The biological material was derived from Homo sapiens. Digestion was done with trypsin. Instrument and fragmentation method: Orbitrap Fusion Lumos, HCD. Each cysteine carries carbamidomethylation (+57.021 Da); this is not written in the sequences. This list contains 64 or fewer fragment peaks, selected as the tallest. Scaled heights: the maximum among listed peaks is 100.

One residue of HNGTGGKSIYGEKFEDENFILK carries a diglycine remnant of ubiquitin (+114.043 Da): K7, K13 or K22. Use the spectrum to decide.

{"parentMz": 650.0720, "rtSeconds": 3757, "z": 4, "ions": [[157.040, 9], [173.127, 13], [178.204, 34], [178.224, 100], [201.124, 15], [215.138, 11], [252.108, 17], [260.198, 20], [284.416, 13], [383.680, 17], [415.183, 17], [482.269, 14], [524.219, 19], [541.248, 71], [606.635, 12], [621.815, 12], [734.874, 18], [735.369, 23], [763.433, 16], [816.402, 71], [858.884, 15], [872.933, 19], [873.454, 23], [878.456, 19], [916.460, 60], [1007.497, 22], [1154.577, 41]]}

The evidence from y13(2+) at 816.402, y14(2+) at 872.933 and y15(2+) at 916.460 fits K7 and not K13. The signal assigned to y13(2+) at 816.402, y15(2+) at 916.460 and y9 at 1154.577 is compatible with K7 and not with K22. The modification is located at K7, i.e. HNGTGGK(gg)SIYGEKFEDENFILK.

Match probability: 0.99
Assignments:
mz,ion
173.127,int(SI-CO)
201.124,int(SI)
252.108,b2
260.198,y2
383.680,b7(2+)
524.219,b6
734.874,y12(2+)
735.369,y12(2+) iso1
763.433,y6
816.402,y13(2+)
872.933,y14(2+)
878.456,y7
916.460,y15(2+)
1007.497,y8
1154.577,y9